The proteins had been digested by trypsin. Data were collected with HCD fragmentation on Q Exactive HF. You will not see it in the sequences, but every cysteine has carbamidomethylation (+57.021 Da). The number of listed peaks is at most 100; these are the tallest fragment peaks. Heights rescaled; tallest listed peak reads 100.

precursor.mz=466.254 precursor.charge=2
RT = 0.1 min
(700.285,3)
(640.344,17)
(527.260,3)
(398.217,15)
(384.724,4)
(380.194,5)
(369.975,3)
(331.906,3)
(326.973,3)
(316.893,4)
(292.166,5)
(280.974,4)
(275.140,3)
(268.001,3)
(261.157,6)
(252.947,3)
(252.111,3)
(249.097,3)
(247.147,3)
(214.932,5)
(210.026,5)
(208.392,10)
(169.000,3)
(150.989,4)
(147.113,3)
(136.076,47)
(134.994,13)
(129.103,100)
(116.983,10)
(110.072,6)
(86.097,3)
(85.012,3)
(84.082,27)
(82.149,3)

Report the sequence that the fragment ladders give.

The neutral mass calculated from the precursor m/z 466.254 and charge 2+ is 930.493 Da.

Beginning at water plus a proton (19.018), read the y ions from the C-terminus:
y1 147.113: +128.095 = K
y2 261.157: +114.044 = N
y3 398.217: +137.060 = H
y4 527.260: +129.043 = E
y5 640.344: +113.084 = L/I
The gap from the last y ion to the whole peptide (MH+) is 291.16, which corresponds to a gap consistent with K + Y

What the steps support is <291.16>LEHNK; they leave the rest open. L = Leu or Ile.

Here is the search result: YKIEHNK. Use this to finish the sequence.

Gap 291.16 -> YK (291.158)
Whole peptide: calculated 930.492 Da, measured 930.493.

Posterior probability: 0.99
Fragment matches: 129.10 y1-H2O, 136.08 Y immonium, 84.08 K-NH3 immonium, 640.34 y5, 398.22 y3, 261.16 y2, 110.07 H immonium, 380.19 int IEH, 292.17 b2, 384.72 y6^2, 527.26 y4, 147.11 y1, 275.14 b2-NH3, 86.10 L/I immonium